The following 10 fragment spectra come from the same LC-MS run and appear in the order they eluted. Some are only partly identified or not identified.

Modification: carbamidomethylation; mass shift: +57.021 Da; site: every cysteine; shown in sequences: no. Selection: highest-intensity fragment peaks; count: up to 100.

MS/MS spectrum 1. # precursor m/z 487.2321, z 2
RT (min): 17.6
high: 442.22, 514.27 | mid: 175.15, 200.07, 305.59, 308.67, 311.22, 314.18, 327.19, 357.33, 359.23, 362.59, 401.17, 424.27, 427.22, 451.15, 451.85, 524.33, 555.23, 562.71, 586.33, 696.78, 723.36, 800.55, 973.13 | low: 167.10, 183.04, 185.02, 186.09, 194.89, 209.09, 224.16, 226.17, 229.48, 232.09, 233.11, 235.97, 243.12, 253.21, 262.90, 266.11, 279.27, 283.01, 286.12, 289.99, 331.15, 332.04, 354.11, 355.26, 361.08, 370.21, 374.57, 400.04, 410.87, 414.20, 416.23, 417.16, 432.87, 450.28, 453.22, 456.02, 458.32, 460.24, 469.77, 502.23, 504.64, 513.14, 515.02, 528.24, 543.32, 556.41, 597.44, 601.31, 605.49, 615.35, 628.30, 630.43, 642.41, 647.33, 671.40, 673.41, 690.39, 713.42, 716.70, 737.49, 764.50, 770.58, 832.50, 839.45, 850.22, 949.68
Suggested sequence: EMAQPQNR
Probability: 70%
Fragment assignments: y(1) at 175.15, y(3) at 417.16, y(4) at 514.27, y(5) at 642.41, y(6) at 713.42, y(6)++ at 357.33, b(3) at 332.04, b(4) at 460.24, b(2)-H2O at 243.12, b(3)-H2O at 314.18, b(4)-H2O at 442.22

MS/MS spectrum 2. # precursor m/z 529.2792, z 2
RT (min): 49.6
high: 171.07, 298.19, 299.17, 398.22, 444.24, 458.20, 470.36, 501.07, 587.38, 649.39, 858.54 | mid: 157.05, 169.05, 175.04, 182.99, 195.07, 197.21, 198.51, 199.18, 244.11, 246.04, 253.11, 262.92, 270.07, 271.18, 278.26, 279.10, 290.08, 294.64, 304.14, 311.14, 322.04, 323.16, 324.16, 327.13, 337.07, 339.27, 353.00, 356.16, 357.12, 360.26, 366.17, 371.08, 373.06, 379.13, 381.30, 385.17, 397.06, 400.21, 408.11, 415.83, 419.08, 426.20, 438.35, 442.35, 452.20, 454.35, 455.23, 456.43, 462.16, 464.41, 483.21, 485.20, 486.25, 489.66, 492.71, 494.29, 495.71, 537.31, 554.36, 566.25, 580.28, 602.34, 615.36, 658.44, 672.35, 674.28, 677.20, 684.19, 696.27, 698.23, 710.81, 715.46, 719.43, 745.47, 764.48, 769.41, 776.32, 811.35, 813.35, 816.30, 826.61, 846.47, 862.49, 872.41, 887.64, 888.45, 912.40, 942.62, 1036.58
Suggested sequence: VAPAMVENAR
Probability: 80%
Fragment assignments: y(1) at 175.04, y(2) at 246.04, y(3) at 360.26, y(6) at 719.43, y(8) at 887.64, y(8)++ at 444.24, b(2) at 171.07, b(4) at 339.27, b(5) at 470.36, b(7) at 698.23, b(5)-H2O at 452.20, a(4) at 311.14

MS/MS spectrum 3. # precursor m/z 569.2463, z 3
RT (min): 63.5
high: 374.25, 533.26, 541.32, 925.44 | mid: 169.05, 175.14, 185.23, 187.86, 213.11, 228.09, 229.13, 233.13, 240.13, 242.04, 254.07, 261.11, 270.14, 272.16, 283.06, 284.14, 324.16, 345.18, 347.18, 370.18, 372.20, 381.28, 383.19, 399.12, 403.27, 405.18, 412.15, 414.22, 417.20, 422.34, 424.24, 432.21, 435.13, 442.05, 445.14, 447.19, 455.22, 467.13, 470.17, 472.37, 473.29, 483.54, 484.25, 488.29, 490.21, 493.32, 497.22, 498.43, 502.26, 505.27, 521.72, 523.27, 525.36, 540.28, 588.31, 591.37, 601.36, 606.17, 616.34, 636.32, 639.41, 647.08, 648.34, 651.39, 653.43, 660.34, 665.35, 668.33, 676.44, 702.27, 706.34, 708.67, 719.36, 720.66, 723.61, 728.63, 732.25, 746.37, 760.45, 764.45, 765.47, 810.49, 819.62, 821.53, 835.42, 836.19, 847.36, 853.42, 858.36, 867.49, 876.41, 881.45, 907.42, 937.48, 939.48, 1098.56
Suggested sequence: unknown

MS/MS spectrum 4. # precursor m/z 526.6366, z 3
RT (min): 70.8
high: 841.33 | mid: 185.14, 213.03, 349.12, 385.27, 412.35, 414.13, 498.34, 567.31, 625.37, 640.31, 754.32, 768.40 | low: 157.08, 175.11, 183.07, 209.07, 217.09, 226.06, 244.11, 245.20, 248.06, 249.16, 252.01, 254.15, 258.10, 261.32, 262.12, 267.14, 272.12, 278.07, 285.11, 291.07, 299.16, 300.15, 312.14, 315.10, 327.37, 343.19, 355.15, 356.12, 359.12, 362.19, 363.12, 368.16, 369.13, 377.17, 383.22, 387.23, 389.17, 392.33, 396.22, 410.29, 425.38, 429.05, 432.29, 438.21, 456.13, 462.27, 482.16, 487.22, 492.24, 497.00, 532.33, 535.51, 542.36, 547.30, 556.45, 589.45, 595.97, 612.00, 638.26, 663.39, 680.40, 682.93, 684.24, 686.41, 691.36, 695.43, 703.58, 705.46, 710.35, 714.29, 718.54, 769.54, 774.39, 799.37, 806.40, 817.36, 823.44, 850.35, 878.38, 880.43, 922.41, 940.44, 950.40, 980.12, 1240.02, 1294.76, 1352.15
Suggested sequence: ALLAEVVAGGQSGLHR
Probability: 75%
Fragment assignments: y(1) at 175.11, y(2) at 312.14, y(3) at 425.38, y(3)++ at 213.03, y(5)++ at 285.11, y(7) at 754.32, b(2) at 185.14, b(5) at 498.34

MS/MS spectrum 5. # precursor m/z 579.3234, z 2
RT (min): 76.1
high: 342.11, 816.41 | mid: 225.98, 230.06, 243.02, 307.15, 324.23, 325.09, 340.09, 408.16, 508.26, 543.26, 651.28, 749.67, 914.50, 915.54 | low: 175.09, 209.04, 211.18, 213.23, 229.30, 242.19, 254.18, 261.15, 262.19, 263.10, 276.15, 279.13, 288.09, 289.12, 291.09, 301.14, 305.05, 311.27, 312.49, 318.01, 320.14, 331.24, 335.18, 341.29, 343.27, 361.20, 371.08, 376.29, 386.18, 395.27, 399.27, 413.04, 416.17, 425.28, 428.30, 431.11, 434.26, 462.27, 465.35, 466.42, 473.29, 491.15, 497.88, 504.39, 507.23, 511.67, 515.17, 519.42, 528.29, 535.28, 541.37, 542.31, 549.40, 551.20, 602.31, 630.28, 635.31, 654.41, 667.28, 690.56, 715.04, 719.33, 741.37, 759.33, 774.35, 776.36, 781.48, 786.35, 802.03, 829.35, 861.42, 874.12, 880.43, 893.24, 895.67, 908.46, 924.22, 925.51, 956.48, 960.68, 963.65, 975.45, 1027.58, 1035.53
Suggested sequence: NQVPVLVCTK
Probability: 80%
Fragment assignments: y(3) at 408.16, y(4) at 507.23, y(6) at 719.33, y(7) at 816.41, y(8) at 915.54, b(2) at 243.02, b(3) at 342.11, b(6) at 651.28, y(2)-H2O at 230.06, y(5)-H2O at 602.31, b(2)-NH3 at 225.98

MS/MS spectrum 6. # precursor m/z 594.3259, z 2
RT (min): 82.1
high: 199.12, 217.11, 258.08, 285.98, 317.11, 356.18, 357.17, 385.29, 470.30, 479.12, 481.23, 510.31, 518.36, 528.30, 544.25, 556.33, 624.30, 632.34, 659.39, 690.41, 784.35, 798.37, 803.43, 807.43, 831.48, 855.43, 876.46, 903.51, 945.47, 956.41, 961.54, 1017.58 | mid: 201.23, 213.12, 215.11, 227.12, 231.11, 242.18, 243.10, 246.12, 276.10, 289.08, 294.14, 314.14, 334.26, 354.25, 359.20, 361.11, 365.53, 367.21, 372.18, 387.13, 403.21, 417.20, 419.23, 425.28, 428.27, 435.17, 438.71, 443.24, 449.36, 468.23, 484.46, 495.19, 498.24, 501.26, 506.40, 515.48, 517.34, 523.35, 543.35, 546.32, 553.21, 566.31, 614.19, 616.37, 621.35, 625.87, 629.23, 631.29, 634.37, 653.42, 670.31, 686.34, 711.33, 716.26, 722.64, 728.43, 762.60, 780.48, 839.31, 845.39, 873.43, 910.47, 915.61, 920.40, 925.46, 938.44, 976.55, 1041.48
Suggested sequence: no peptide assigned

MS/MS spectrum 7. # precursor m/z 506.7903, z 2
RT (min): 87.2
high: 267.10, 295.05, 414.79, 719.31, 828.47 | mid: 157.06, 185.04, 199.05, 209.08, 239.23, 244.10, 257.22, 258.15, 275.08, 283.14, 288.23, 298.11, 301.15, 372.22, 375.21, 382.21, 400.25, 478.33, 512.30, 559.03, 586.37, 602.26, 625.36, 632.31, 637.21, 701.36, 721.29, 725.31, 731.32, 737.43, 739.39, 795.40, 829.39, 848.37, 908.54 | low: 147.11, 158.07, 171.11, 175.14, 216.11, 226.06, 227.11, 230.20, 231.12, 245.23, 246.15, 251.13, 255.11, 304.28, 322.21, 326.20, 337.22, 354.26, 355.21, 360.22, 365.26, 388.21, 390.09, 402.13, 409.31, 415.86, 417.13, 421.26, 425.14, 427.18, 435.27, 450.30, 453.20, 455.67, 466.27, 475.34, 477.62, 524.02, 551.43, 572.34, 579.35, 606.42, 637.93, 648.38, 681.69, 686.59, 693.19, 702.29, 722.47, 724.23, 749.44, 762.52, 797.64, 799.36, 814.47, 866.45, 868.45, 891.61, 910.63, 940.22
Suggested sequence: ALPEVDLQK
Probability: 75%
Fragment assignments: y(1) at 147.11, y(2) at 275.08, y(3) at 388.21, y(5) at 602.26, y(6) at 731.32, y(7) at 828.47, y(7)++ at 414.79, b(2) at 185.04, b(6) at 625.36, b(8) at 866.45, y(2)-NH3 at 258.15, b(8)-H2O at 848.37, a(2) at 157.06, y(7) M+1 at 829.39

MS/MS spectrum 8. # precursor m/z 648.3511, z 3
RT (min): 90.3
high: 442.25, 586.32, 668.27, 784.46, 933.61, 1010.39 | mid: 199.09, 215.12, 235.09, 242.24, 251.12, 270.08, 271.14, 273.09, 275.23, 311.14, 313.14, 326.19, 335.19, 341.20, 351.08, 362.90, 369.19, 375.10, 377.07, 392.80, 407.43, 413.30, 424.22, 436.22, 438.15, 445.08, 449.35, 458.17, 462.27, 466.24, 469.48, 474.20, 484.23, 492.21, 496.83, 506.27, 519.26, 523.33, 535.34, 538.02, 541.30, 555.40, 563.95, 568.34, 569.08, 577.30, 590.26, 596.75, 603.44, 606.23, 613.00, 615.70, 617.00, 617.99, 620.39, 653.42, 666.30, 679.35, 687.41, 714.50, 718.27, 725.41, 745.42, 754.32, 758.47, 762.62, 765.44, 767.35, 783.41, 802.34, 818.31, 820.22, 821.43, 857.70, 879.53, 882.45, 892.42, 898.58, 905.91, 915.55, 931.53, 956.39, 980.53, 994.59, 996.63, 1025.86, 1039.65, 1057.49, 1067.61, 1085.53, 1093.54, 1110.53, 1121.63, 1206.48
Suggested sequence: IGAVTPEPPAPEPTPAAAEK
Probability: 90%
Mods: none; Explained intensity: 30%; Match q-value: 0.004
Fragment assignments: y(6) at 586.32, y(7) at 687.41, y(8) at 784.46, y(10) at 1010.39, y(11)++ at 541.30, b(3) at 242.24, b(4) at 341.20, b(5) at 442.25, b(7) at 668.27, b(8) at 765.44, b(10) at 933.61, b(14)++ at 679.35, y(6)-H2O at 568.34, y(8)-NH3 at 767.35, b(5)-H2O at 424.22

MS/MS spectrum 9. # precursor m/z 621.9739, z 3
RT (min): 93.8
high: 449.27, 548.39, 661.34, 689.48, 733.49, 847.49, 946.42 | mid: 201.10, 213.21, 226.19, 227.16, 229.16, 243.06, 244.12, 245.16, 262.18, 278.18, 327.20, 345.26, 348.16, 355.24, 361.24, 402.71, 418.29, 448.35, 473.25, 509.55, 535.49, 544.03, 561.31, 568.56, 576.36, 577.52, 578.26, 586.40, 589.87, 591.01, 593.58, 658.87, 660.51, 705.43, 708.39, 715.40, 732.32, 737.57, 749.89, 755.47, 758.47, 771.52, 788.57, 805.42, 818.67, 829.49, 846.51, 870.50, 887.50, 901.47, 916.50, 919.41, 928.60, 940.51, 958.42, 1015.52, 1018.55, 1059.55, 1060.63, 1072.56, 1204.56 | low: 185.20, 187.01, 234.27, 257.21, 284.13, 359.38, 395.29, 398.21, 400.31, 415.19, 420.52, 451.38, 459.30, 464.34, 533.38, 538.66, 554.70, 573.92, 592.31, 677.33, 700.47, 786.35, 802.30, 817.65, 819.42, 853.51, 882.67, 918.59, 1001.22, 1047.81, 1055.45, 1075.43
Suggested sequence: YVDGHDMTVGGALVTNSK
Probability: 98%
Mods: none; Explained intensity: 27%; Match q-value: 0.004
Fragment assignments: y(2) at 234.27, y(3) at 348.16, y(4) at 449.27, y(5) at 548.39, y(6) at 661.34, y(7) at 732.32, y(9) at 846.51, b(8) at 919.41, b(9) at 1018.55, b(10) at 1075.43, b(13)++ at 658.87, b(14)++ at 708.39, y(8)-H2O at 771.52, y(9)-NH3 at 829.49

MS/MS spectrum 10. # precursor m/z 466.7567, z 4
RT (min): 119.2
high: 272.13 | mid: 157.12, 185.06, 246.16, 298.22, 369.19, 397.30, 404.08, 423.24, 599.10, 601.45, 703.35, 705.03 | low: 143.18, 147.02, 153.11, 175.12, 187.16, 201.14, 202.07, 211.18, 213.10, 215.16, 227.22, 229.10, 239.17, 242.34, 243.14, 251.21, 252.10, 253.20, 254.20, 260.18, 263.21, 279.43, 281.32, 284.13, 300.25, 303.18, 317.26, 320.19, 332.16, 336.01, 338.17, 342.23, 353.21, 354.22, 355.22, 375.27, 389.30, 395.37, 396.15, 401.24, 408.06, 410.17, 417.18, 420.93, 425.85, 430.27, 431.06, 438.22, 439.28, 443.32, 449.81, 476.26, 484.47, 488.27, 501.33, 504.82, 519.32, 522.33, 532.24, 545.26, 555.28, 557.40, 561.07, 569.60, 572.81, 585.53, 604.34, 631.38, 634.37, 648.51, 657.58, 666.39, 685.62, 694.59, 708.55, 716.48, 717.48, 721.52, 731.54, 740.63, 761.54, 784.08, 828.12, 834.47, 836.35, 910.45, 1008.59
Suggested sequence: unidentified

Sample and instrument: Source organism: Leishmania donovani. Mid-log promastigotes lysed in SDS/urea buffer; S-Trap trypsin digestion or short-run SDS-PAGE in-gel digestion with trypsin or chymotrypsin; C18 desalting; nanoLC (180 min gradient, C18) on LTQ-Orbitrap Velos Pro, top-20 DDA with dynamic exclusion. The sample: strain: HU3; material: promastigote cells; time: mid-logarithmic growth phase; medium: RPMI with 10% fetal bovine serum and hemin. The proteins had been digested by trypsin. Acquisition was done on LTQ Orbitrap Velos. Fragment m/z values are accurate only to about 0.5.